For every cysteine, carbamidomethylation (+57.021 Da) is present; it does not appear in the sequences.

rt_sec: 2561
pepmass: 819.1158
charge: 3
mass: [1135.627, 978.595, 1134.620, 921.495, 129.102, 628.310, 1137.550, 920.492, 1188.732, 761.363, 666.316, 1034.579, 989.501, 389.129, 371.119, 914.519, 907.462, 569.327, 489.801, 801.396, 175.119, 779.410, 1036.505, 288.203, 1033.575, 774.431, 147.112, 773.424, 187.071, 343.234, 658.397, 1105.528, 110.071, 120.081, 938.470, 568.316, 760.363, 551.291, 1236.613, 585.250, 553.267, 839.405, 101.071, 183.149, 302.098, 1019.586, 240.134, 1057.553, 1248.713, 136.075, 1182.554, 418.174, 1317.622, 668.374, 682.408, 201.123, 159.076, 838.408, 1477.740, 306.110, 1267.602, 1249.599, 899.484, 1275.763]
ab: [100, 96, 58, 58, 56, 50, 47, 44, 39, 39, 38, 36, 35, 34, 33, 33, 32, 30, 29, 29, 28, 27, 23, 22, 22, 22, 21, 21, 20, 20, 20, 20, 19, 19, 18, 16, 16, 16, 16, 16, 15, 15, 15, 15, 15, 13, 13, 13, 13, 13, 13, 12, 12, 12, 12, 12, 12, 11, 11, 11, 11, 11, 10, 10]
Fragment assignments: 147.11 y1 +K, 343.23 y3 +PV, 569.33 y5 +PE, 682.41 y6 +L, 978.60 y9 +PAK, 489.80 y9++, 1188.73 y11 +PI, 1275.76 y12 +S, 914.52 y17++, 1019.59 y19++ +PI, 418.17 b3 +KEC, 628.31 b5 +PI, 839.41 b7 +PN, 938.47 b8 +V, 1267.60 b11 +QNS, 1477.74 b13 +PI, 129.10 y1-H2O, 240.13 b2-H2O, 1249.60 b11-H2O, 553.27 internal-PNVQN, 101.07 Q immonium
Peptide candidates:
- KECPIPNVQNSPIPAKLPEPVK	firm
Precursor error: -2.0 ppm; Share of listed intensity explained: 33%; Backbone bonds with an ion: 11 of 21; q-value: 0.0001; Taxon: Homo sapiens; Observed mass: 2454.326 Da
Further peaks fit a co-eluting peptide: DADSITLFDVQQKR (2+), giving 175.12 y1, 187.07 b2, 302.10 b3, 389.13 b4, 658.40 y5, 773.42 y6, 920.49 y7, 1033.58 y8, 1134.62 y9

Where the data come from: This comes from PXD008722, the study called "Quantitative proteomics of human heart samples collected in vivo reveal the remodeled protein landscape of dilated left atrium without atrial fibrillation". Biological source: Homo sapiens. Sample details: material: right atrium biopsy; clinical group: mitral valve regurgitation; fraction: 12. Proteolysis: trypsin. The fragmentation method was HCD, and the measurements were made on Q Exactive.